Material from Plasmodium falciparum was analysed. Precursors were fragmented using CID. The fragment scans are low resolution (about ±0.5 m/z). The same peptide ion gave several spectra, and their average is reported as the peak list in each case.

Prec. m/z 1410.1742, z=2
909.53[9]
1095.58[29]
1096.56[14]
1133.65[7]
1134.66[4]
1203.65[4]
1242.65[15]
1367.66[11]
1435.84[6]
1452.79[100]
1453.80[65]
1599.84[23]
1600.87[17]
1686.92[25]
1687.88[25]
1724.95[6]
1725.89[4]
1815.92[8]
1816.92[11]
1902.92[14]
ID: TPLEEFVTSESFPLFGEINTENYR
Estimated probability: 90%
Modified residues: none
Calculated mass: 2818.3338 Da
Explained intensity: 100%
Assignments: y7 at 909.53, y9 at 1095.58, y9 13C at 1096.56, b10 at 1133.65, b10 13C at 1134.66, b11-NH3 at 1203.65, y10 at 1242.65, b12 at 1367.66, y12-NH3 at 1435.84, y12 at 1452.79, y12 13C at 1453.80, y13 at 1599.84, y13 13C at 1600.87, y14 at 1686.92, y14 13C at 1687.88, b15 at 1724.95, b15 13C at 1725.89, y15 at 1815.92, y15 13C at 1816.92, y16 at 1902.92